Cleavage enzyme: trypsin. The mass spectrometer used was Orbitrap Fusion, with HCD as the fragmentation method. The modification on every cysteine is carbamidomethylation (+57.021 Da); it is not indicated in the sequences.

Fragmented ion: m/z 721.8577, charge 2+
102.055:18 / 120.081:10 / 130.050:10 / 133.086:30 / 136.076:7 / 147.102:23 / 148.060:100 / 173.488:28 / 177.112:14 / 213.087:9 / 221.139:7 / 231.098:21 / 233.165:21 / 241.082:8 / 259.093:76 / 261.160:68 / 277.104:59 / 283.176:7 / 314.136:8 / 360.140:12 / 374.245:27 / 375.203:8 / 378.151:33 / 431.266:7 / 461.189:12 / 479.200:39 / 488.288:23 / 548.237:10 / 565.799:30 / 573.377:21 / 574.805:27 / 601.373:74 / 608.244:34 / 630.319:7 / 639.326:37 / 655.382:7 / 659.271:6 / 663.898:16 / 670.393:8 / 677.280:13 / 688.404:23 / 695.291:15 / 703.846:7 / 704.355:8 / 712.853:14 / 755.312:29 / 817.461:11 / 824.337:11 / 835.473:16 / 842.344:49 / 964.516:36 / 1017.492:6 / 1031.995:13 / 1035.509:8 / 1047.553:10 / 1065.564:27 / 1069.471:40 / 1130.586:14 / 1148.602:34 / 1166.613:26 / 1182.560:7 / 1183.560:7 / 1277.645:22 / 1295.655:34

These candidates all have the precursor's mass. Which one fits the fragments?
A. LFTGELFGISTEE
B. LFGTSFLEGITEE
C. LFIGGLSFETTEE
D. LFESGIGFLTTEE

Answer C: LFIGGLSFETTEE. Count the b and y ions that match: 8 for A, 8 for B, 20 for C and 11 for D.

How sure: 99%
Explained peaks:
148.060  y1
277.104  y2
378.151  y3
479.200  y4
608.244  y5
755.312  y6
842.344  y7
1069.471  y10
1182.560  y11
261.160  b2
374.245  b3
431.266  b4
488.288  b5
601.373  b6
688.404  b7
835.473  b8
964.516  b9
1065.564  b10
1166.613  b11
1295.655  b12
130.050  y1-18
259.093  y2-18
360.140  y3-18
461.189  y4-18
824.337  y7-18
670.393  b7-18
817.461  b8-18
1047.553  b10-18
1148.602  b11-18
1277.645  b12-18
233.165  a2
573.377  a6
712.853  p-18^2
213.087  int ET-18
231.098  int ET
375.203  int FIGG
102.055  imm. E
120.081  imm. F
1183.560  y11 iso1